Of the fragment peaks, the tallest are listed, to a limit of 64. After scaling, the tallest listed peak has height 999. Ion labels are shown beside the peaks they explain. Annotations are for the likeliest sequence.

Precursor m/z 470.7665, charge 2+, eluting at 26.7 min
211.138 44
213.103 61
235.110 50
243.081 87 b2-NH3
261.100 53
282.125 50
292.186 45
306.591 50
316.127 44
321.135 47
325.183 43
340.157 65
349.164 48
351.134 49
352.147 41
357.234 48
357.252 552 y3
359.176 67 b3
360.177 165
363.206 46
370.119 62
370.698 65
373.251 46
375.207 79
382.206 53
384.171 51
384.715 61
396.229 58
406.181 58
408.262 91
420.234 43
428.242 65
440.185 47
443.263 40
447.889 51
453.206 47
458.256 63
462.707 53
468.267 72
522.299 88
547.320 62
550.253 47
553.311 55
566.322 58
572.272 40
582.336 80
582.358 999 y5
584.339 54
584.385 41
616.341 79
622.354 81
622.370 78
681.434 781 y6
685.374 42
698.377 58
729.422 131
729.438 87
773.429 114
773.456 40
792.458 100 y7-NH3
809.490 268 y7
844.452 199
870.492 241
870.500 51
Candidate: MQVPQPIK
Conf.: almost certain
Not ruled out: none close
Elemental formula: C42H73N11O11S
Theoretical neutral mass: 939.5212 Da
Matched intensity: 43%
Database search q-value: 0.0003
From protein: MerR-family transcriptional regulator (CCNA_02822, A0A0H3CAT0)
Residues: 212-219
Neutral mass: 939.518 Da
Residues the ladder does not order: P4-Q5, P6-K8

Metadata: The sample comes from Caulobacter vibrioides NA1000. Recorded for this sample: strain: NA1000; medium: PYE. Protein cleavage by trypsin. The instrument was timsTOF Pro.